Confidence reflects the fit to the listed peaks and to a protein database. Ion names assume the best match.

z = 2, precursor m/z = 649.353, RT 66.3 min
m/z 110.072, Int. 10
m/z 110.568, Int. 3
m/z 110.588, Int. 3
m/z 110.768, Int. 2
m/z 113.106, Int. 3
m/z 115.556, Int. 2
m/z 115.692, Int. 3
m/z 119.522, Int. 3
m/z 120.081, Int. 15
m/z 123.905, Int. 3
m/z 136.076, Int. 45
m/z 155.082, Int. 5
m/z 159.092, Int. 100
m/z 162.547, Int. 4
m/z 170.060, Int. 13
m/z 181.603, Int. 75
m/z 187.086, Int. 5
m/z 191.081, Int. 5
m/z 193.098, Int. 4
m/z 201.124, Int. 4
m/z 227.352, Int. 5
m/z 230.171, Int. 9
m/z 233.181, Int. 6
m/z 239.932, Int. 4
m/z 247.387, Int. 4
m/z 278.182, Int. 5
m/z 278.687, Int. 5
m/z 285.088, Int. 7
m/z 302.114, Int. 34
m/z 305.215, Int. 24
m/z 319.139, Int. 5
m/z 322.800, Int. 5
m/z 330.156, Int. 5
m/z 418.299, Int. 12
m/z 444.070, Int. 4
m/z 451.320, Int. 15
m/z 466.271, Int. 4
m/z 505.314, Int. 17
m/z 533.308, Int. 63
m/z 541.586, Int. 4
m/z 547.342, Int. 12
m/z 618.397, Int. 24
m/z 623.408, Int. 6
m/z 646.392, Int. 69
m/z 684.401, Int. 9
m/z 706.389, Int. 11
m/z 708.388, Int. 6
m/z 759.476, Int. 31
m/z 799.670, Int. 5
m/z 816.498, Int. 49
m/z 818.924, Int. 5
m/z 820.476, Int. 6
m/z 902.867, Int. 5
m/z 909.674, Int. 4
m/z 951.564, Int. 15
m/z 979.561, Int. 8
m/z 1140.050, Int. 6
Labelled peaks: 319.139 y2 +WN; 533.308 b2 +[+304.2071]-PM; 646.392 b3 +I; 759.476 b4 +L; 816.498 b5 +G; 979.561 b6 +Y; 302.114 y2-NH3; 505.314 a2; 618.397 a3; 951.564 a6; 136.076 immonium Y; 159.092 immonium W; 305.215 cleaved tag
Candidates, best first: {"[+304.2071]-PMILGYWN": 0.95}
Formula: C56[13C]7H93N11[15N]2O14S
Matched intensity: 60%
Bonds covered: 5 of 7
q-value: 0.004
Protein: Glutathione S-transferase Mu 1 (Gstm1, P10649)
Protein positions: 2-9
Species: Mus musculus
Precursor neutral mass: 1296.691 Da
Termini: one end was not made by the enzyme
Order taken from the database: P1-M2, W7-N8

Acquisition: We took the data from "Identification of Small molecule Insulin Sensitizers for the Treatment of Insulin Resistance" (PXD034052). The sample was taken from Mus musculus. The sample: multiplex: pooled TMTpro-16plex channels of mixed experimental conditions. Peptides were generated by digestion with trypsin. Mass spectrometer Orbitrap Eclipse, fragmentation HCD.